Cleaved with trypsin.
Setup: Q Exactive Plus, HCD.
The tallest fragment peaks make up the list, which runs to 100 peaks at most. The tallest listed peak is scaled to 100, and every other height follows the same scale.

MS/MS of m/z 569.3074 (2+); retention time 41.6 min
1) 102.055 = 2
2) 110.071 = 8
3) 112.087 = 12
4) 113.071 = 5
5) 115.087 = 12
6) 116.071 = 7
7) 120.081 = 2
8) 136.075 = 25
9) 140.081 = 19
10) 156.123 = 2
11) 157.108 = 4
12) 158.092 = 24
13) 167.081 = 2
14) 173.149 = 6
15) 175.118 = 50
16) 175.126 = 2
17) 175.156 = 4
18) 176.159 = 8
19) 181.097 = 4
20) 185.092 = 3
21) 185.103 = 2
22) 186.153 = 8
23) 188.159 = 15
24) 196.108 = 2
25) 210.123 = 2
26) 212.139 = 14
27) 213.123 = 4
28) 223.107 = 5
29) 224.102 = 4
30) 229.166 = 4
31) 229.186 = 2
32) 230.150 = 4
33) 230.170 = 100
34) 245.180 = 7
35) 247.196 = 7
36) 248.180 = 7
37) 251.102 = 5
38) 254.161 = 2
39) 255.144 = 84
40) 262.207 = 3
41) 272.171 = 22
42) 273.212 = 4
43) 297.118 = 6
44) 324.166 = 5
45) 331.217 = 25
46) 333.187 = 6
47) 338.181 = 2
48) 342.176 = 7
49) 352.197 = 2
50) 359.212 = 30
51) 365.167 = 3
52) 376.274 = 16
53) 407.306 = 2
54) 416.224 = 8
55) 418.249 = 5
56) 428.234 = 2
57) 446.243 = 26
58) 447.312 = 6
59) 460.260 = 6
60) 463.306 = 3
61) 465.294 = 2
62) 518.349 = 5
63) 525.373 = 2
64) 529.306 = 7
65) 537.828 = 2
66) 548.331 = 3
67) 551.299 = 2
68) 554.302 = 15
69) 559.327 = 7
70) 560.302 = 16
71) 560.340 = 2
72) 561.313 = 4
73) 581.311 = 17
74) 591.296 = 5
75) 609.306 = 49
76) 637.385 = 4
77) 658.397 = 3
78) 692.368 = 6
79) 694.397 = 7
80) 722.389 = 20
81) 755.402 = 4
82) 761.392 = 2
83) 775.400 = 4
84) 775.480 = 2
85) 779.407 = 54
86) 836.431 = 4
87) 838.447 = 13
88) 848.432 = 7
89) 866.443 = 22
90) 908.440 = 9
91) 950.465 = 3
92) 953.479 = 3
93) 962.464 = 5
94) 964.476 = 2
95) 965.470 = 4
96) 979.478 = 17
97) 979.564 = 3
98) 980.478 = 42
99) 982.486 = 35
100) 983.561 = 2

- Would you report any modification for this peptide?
  Yes. The peptide carries the following: a TMT 6/10/11-plex tag on the N-terminus.

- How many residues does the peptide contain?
  Residue count: 8.

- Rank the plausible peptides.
  [+229.1629]-ESYIGSPR 99%

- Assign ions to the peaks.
  imm(E) 102.055; imm(R-NH3) 112.087; imm(Y) 136.075; y1-H2O 157.108; y1-NH3 158.092; internal-SP-H2O 167.081; y1 175.118; internal-SP 185.092; internal-SY-CO 223.107; cleaved tag 230.170; internal-SY 251.102; y2-H2O 254.161; y2-NH3 255.144; y2 272.171; a1 331.217; y3-NH3 342.176; b1 359.212; y4 416.224; a2 418.249; b2-H2O 428.234; b2 446.243; y5 529.306; precursor-H2O++ 560.302; a3 581.311; b3-H2O 591.296; b3 609.306; y6 692.368; a4 694.397; b4 722.389; b5 779.407; a6 838.447; b6-H2O 848.432; b6 866.443

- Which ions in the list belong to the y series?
  y1, y2, y4, y5 and y6.

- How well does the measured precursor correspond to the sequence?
  Calculated m/z 569.3087 implies an error of -2.3 ppm.

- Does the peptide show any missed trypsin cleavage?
  No missed cleavages.

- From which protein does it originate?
  SUN domain-containing protein 2 (Sun2, Q8BJS4), residues 78 to 85; it is shared, with other genes numbering 1.